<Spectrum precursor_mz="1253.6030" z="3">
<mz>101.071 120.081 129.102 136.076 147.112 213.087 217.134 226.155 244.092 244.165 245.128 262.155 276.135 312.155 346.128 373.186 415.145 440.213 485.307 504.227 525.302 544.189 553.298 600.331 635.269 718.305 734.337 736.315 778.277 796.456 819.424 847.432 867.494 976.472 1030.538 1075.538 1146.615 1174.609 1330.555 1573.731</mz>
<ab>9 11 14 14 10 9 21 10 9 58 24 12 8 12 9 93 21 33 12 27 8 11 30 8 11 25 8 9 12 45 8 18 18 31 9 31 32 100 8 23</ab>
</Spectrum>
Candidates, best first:
1) YRDELGIEVVPFQMMTYLPDSDEYAPVDQIPK	fairly high, 90%
Modified residues: none; Elemental formula: C170H256N38O54S2; Calculated mass: 3757.7896 Da; Intensity explained: 89%; Bond coverage: 12 of 31; Protein match: Sulfate adenylyltransferase (cys-11, Q7SE75); Protein positions: 319-350; Organism: Neurospora crassa; Observed mass: 3757.787 Da
Peak assignments:
* 101.071 = imm. Q
* 120.081 = imm. F
* 129.102 = y1-H2O
* 136.076 = imm. Y
* 147.112 = y1
* 213.087 = internal PD
* 217.134 = internal PF-CO
* 226.155 = y2-H2O
* 244.092 = internal DQ
* 244.165 = y2
* 245.128 = internal PF
* 276.135 = internal FQ
* 312.155 = internal PVD
* 373.186 = internal PFQ
* 415.145 = internal PDSD
* 440.213 = internal PVDQ
* 485.307 = y4
* 504.227 = internal PFQM
* 544.189 = internal PDSDE
* 553.298 = internal PVDQI
* 600.331 = y5
* 635.269 = internal PFQMM
* 734.337 = b6
* 736.315 = internal PFQMMT
* 796.456 = y7
* 847.432 = b7
* 867.494 = y8
* 976.472 = b8
* 1075.538 = b9
* 1146.615 = a10
* 1174.609 = b10
* 1573.731 = y14

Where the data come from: organism=Neurospora crassa. Recorded for this sample: strain: FGSC 2489; genotype: wild type; medium: Vogel's salts, pre-grown on 2% sucrose; treatment: glucomannodextrins; dose: 2 mM; time: 2 minute. The enzyme used for digestion was trypsin. Instrument used: Q Exactive.